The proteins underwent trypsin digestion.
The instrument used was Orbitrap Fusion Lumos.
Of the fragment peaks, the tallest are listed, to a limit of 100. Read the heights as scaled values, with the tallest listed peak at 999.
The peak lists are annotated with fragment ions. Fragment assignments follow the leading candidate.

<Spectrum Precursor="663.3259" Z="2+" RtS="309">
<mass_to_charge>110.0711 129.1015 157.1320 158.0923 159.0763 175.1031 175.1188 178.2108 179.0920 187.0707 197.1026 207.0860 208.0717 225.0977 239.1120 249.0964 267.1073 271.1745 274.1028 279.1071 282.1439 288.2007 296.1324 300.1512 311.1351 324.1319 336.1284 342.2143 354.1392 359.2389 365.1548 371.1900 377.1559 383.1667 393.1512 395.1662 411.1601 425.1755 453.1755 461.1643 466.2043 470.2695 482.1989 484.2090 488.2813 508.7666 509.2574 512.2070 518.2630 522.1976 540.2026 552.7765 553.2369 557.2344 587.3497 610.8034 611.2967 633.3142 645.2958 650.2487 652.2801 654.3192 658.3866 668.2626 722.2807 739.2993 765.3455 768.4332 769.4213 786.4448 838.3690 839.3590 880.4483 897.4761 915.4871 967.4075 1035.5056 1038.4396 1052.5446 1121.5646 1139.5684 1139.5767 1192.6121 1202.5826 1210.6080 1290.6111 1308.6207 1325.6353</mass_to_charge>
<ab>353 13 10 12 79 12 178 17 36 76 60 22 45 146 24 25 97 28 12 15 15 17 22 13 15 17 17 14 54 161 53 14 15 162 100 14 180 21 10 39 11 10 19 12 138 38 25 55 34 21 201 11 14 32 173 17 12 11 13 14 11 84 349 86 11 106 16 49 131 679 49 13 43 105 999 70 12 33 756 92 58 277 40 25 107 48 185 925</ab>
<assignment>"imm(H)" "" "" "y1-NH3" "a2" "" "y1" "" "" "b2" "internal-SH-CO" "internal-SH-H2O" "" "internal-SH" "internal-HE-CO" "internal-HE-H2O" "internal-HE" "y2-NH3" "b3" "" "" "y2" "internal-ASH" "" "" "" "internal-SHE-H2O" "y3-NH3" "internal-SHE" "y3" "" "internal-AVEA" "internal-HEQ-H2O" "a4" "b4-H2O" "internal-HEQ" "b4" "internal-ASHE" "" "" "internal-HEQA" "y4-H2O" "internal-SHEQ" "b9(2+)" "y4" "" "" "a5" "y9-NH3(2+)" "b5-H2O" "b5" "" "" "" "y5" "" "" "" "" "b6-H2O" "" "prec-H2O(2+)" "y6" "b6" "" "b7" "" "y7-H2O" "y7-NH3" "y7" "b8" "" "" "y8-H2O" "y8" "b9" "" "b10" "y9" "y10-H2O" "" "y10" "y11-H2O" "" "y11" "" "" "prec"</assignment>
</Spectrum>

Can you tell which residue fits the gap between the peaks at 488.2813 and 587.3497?
The peaks are 99.0684 apart, matching valine (V) with residue mass 99.0684.

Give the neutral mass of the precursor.
1324.637 Da, where the mass equals 2 times (m/z − 1.00728).

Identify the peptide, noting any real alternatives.
DASHEQAVEAIR (prob. 99%)